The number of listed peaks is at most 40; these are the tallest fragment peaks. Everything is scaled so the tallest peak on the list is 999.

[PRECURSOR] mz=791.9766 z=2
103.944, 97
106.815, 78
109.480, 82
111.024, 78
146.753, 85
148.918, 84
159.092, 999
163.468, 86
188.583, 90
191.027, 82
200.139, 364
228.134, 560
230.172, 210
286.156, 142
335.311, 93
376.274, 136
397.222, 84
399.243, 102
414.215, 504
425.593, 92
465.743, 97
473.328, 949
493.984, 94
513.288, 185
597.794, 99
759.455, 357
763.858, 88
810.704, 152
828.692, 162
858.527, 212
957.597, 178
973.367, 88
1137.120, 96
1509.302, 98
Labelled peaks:
mz,ion
376.27,y1 +K[+229.1629]
473.33,y2 +P
759.46,y5 +GQT
858.53,y6 +V
957.60,y7 +V
228.13,b2 +NL
414.22,b3 +W
513.29,b4 +V
200.14,a2
286.16,internal WV
159.09,Imm-W
230.17,cleaved tag
Shortlist:
1) NLWVLVVGQTPK[+229.1629]: 99%
Monoisotopic mass: 1581.9446 Da
Intensity explained: 69%
Backbone bonds with an ion: 8 of 11
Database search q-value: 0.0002
Protein match: Carboxypeptidase M (Cpm, Q80V42)
Protein's organism: Mus musculus

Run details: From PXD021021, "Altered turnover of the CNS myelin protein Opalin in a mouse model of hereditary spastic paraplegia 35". Species: Mus musculus. Conditions of this sample: material: brain myelin; mixed conditions: wild type and FA2H knockout at 6, 13 and 17 months. Protein digestion was performed with trypsin. Run on LTQ Orbitrap Velos. The peak lists were processed by MaxQuant, which moves fragments of known charge to their 1+ m/z.